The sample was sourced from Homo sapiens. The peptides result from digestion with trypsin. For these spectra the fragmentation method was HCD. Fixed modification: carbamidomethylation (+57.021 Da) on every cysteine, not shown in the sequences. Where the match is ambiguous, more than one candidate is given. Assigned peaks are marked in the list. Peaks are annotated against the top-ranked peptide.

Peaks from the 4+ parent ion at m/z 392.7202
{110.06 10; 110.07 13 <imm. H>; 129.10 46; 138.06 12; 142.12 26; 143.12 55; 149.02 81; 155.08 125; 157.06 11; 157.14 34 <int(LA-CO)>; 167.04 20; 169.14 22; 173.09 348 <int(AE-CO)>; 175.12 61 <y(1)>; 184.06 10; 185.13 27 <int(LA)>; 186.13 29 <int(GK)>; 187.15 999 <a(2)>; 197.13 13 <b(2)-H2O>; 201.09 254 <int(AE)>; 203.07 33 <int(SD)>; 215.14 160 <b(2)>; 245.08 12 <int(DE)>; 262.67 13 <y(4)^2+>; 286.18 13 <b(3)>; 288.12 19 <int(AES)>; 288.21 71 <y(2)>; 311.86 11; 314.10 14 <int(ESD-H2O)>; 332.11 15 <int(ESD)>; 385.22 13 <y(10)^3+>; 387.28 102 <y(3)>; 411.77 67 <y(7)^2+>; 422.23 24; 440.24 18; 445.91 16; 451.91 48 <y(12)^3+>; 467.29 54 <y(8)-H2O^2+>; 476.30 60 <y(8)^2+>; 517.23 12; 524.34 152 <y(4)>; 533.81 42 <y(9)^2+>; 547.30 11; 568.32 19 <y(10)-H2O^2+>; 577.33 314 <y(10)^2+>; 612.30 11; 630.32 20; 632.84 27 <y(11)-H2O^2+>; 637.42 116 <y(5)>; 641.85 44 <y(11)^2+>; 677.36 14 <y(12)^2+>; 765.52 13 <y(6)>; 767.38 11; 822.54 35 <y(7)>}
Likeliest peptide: TLAESDEGKLHVLR - 0.99
Chemical formula: C67H114N20O23 | Protein's organism: Homo sapiens | Stretches of unproven order: T1-L2